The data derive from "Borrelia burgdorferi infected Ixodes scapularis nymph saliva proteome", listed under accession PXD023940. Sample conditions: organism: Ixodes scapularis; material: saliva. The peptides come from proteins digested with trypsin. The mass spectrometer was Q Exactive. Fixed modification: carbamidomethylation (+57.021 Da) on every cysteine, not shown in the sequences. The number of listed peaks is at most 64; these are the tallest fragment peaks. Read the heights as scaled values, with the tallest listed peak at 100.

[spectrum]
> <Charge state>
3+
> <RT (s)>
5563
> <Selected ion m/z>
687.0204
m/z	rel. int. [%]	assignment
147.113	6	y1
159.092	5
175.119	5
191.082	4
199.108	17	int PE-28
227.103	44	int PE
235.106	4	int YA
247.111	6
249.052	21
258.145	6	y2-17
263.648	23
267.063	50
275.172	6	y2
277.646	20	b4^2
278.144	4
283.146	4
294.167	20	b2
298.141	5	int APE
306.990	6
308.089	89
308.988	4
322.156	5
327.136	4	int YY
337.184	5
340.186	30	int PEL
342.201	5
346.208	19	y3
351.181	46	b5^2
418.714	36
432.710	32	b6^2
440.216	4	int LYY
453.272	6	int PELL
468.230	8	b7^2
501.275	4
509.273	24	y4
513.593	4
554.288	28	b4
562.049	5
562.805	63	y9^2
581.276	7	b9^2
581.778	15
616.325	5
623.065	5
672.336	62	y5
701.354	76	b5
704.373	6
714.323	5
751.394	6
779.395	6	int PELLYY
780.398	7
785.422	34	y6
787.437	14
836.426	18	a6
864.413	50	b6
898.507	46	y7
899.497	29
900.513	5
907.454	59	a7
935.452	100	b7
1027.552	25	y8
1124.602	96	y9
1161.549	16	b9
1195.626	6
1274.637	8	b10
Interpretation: RHPYFYAPELLYYAQK [0.99]
Elemental formula: C101H139N23O24 | Calculated monoisotopic mass: 2058.0363 Da | Mass error: +1.5 ppm | Cleavages seen: 13 of 15 | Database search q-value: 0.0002 | Species: Oryctolagus cuniculus | Precursor neutral mass: 2058.039 Da